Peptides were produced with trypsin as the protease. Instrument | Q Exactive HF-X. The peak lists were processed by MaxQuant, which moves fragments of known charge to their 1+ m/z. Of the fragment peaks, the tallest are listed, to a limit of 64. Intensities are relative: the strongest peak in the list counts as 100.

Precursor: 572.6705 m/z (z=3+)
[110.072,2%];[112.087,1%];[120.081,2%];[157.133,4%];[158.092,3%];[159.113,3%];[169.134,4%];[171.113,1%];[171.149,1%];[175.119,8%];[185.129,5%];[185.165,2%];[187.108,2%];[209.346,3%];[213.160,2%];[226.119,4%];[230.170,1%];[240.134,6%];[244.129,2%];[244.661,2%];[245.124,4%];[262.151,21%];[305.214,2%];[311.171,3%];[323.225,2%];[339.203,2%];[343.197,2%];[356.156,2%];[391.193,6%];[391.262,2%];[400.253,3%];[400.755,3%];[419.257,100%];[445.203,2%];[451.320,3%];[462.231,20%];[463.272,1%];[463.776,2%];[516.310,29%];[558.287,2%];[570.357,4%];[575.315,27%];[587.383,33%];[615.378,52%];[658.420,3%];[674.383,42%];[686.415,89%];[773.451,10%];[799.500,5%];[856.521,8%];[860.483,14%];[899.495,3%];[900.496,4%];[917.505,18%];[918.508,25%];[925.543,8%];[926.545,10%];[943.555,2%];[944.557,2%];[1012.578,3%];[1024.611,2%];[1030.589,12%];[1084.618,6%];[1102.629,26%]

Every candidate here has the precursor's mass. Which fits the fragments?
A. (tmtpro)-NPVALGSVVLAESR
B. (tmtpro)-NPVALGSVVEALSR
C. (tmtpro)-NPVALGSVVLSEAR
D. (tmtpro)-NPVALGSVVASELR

A. Matches among the b and y ions: 17 for A, 15 for B, 15 for C and 14 for D.

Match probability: 99%
Peak labels:
y1: 175.12
y2: 262.15
y3: 391.19
y4: 462.23
y5: 575.32
y6: 674.38
y7: 773.45
y8: 860.48
y9: 917.51
y10: 1030.59
b1: 419.26
b2: 516.31
b3: 615.38
b4: 686.42
b5: 799.50
b6: 856.52
b7: 943.56
y1-NH3: 158.09
y2-NH3: 245.12
y4-NH3: 445.20
y5-NH3: 558.29
y9-H2O: 899.50
y10-H2O: 1012.58
b7-H2O: 925.54
b8-H2O: 1024.61
a1: 391.26
a3: 587.38
a4: 658.42
internal AL-CO: 157.13
internal SV-CO: 159.11
internal VA: 171.11
internal AL: 185.13
internal VL-CO: 185.17
internal SV: 187.11
internal VL: 213.16
internal GSV-H2O: 226.12
internal GSV: 244.13
internal GSVV: 343.20
imm. R-NH3: 112.09
intact tag: 305.21
b7-H2O iso1: 926.55
b7 iso1: 944.56